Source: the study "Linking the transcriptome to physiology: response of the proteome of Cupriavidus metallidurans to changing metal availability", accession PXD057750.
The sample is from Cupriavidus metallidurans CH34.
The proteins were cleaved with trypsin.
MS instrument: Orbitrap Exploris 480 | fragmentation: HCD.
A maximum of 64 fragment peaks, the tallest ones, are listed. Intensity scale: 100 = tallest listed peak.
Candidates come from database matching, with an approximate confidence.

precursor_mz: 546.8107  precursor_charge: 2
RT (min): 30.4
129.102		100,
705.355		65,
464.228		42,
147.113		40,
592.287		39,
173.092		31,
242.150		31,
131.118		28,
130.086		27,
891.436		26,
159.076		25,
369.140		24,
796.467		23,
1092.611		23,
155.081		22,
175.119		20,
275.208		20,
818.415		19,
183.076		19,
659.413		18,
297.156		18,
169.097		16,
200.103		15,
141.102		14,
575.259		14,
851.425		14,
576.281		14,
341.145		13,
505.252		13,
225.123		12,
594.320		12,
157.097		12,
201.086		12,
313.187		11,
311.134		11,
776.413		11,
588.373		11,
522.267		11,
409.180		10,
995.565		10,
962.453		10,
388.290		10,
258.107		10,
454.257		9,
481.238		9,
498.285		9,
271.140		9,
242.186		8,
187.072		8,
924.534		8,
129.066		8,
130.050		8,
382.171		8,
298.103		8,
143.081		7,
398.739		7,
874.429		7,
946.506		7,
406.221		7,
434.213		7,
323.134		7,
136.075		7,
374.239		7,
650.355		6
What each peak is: 147.113 (y1) | 275.208 (y2) | 388.290 (y3) | 588.373 (y5) | 659.413 (y6) | 796.467 (y7) | 398.739 (y7++) | 924.534 (y8) | 995.565 (y9) | 498.285 (y9++) | 169.097 (b2) | 297.156 (b3) | 434.213 (b4) | 505.252 (b5) | 576.281 (b6) | 818.415 (b8) | 946.506 (b9) | 129.102 (y1-H2O) | 130.086 (y1-NH3) | 454.257 (y8-NH3++) | 141.102 (a2) | 406.221 (a4) | 1092.611 (precursor) | 409.180 (internal-HAAE)
Leading candidate: PAQHAAEIKK (confidence 0.99)
Mods: none
Calculated mass: 1091.6087 Da
Backbone bonds with an ion: 9 of 9
Neutral mass: 1091.607 Da
Cleavage: one end was not made by the enzyme
Residues the ladder does not order: none